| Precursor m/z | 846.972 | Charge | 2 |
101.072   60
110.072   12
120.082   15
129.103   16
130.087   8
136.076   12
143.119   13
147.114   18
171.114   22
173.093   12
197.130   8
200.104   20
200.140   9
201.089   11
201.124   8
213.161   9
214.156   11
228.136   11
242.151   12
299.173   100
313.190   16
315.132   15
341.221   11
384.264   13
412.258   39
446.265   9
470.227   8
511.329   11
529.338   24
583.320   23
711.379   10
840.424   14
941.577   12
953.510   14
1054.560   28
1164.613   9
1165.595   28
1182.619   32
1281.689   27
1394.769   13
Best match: VAQLVQTLEQHDALK
Reliability: 99%
Mods: none; Monoisotopic mass: 1691.9206 Da; Explained intensity: 83%; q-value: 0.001; Species: Candida albicans; Termini: one end was not made by the enzyme; Order not shown by the fragments: V1-A2, D12-L14
Assigned peaks:
147.11 y1
446.27 y4
583.32 y5
711.38 y6
840.42 y7
953.51 y8
1054.56 y9
1182.62 y10
1281.69 y11
1394.77 y12
171.11 b2
299.17 b3
412.26 b4
511.33 b5
129.10 y1-H2O
130.09 y1-NH3
1164.61 y10-H2O
1165.60 y10-NH3
143.12 a2
384.26 a4
200.10 int. AQ
200.14 int. VQ-CO
213.16 int. LV
214.16 int. QL-CO
228.14 int. VQ
242.15 int. QL
313.19 int. AQL
341.22 int. QLV
101.07 immonium Q
110.07 immonium H

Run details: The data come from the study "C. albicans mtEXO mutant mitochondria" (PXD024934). Material from Candida albicans was analysed. The protease here was trypsin. MS/MS on LTQ Orbitrap Elite, fragmentation by HCD.